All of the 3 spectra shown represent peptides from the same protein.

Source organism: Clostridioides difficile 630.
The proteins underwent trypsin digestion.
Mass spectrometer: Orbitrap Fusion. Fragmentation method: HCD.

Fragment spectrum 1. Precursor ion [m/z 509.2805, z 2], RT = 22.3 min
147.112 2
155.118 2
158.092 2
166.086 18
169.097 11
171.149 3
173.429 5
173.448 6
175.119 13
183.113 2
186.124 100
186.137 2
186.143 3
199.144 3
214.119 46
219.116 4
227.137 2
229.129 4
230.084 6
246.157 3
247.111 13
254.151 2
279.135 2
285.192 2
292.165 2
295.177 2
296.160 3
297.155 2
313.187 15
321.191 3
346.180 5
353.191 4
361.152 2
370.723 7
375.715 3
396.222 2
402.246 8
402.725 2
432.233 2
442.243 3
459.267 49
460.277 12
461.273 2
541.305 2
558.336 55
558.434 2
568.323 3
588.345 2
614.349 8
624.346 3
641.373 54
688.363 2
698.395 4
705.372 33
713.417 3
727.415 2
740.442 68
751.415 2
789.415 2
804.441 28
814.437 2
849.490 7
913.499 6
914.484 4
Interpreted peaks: 175.12: y1 | 246.16: y2 | 402.25: y4 | 459.27: y5 | 558.34: y6 | 705.37: y7 | 353.19: y7(2+) | 804.44: y8 | 402.73: y8(2+) | 214.12: b2 | 313.19: b3 | 158.09: y1-NH3 | 229.13: y2-NH3 | 442.24: y5-NH3 | 541.31: y6-NH3 | 641.37: y7-CH4SO | 321.19: y7-CH4SO(2+) | 740.44: y8-CH4SO | 370.72: y8-CH4SO(2+) | 295.18: b3-H2O | 296.16: b3-NH3 | 396.22: b4-CH4SO | 186.12: a2 | 285.19: a3 | 171.15: VV-CO internal | 199.14: VV internal | 219.12: VM(ox)-CO internal | 247.11: VM(ox) internal | 346.18: VVM(ox) internal | 361.15: M(ox)VGG internal
Best match: NVVM(ox)VGGVAR (0.99)

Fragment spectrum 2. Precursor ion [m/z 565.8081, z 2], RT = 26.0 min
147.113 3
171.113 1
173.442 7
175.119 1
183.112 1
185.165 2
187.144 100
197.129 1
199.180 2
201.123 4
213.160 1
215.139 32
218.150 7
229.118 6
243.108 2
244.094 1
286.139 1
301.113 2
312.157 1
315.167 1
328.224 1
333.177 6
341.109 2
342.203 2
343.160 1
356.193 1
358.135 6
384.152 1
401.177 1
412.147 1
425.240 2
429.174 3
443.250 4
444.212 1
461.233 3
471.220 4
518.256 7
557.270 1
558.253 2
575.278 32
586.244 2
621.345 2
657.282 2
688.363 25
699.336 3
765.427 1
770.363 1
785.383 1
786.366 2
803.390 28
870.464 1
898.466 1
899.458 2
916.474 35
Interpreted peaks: 147.11: y1 | 218.15: y2 | 333.18: y3 | 461.23: y4 | 518.26: y5 | 575.28: y6 | 688.36: y7 | 803.39: y8 | 916.47: y9 | 215.14: b2 | 328.22: b3 | 443.25: b4 | 201.12: y2-NH3 | 315.17: y3-H2O | 444.21: y4-NH3 | 557.27: y6-H2O | 558.25: y6-NH3 | 785.38: y8-H2O | 786.37: y8-NH3 | 898.47: y9-H2O | 197.13: b2-H2O | 425.24: b4-H2O | 187.14: a2 | 171.11: IG internal | 229.12: ID internal | 243.11: GGQ internal | 244.09: QD internal | 286.14: DIG internal | 301.11: GQD internal | 342.20: IID internal | 343.16: DIGG internal | 356.19: IGGQ internal | 358.14: GGQD internal
Best match: TIIDIGGQDAK (0.99)

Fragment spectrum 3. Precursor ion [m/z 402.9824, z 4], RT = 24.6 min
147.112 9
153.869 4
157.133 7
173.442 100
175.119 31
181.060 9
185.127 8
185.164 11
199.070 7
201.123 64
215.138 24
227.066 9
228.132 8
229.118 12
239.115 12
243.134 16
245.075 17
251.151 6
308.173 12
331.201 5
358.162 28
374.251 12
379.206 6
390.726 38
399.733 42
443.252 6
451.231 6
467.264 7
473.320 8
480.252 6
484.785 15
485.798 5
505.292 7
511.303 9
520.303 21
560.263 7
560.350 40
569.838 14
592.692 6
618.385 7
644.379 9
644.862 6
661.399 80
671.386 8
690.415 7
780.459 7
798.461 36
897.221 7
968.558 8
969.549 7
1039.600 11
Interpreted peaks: 175.12: y1 | 374.25: y3 | 473.32: y4 | 560.35: y5 | 661.40: y6 | 331.20: y6(2+) | 798.46: y7 | 399.73: y7(2+) | 968.56: y9 | 484.79: y9(2+) | 1039.60: y10 | 520.30: y10(2+) | 569.84: y11(2+) | 243.13: b2 | 358.16: b3 | 644.38: y6-NH3 | 390.73: y7-H2O(2+) | 511.30: y10-H2O(2+) | 215.14: a2 | 201.12: DI-CO internal | 227.07: ED-H2O internal | 228.13: VAG internal | 229.12: DI internal | 239.12: HT internal | 245.08: ED internal | 251.15: IH internal | 308.17: GIH internal | 379.21: AGIH internal
Best match: IEDIVAGIHTSVAKR (0.99)

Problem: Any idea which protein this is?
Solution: 2-hydroxyisocaproyl-CoA dehydratase activator (hadI, Q5U925).

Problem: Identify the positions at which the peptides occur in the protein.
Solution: TIIDIGGQDAK (96-106), IEDIVAGIHTSVAKR (182-196), NVVMVGGVAR (209-218).

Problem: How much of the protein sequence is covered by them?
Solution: 14% (36 of 266 residues).